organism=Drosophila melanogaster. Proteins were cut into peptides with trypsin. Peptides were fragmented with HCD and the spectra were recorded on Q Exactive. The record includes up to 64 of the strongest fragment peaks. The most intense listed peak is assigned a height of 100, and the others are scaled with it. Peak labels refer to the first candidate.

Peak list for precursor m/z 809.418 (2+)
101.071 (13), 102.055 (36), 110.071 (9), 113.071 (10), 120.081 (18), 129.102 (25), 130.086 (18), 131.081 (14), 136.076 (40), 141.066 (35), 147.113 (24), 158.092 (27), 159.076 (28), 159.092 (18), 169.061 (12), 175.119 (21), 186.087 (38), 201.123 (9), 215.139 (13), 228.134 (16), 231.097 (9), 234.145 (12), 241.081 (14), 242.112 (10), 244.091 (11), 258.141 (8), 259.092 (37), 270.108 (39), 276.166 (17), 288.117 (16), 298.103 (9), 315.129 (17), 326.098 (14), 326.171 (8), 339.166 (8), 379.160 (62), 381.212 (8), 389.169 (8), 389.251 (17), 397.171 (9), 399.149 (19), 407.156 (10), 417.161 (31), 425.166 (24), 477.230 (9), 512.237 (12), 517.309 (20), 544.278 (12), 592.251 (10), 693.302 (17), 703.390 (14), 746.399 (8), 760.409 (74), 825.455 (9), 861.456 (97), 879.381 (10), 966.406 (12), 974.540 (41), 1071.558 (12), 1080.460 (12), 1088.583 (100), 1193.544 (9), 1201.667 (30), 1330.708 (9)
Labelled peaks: 101.071 immonium Q | 102.055 immonium E | 131.081 a2 | 141.066 b2-H2O | 158.092 y1-NH3 | 159.076 b2 | 159.092 immonium W | 175.119 y1 | 215.139 int LT | 228.134 int IN | 231.097 int TE | 241.081 int EE-H2O | 259.092 int EE | 270.108 b3-H2O | 276.166 y2 | 288.117 b3 | 389.251 y3 | 399.149 b4-H2O | 417.161 b4 | 512.237 b5-H2O | 517.309 y4 | 703.390 y5 | 760.409 y6 | 861.456 y7 | 974.540 y8 | 1071.558 y9-NH3 | 1088.583 y9 | 1201.667 y10 | 1330.708 y11
Assignment: GTEEINLTGWQLTR (very strong, 99%)
Modified residues: none; Elemental formula: C70H112N20O24; Theoretical neutral mass: 1616.8158 Da; Protein match: Lamin-C (LamC, Q03427); Residues: 498-511; Neutral mass: 1616.821 Da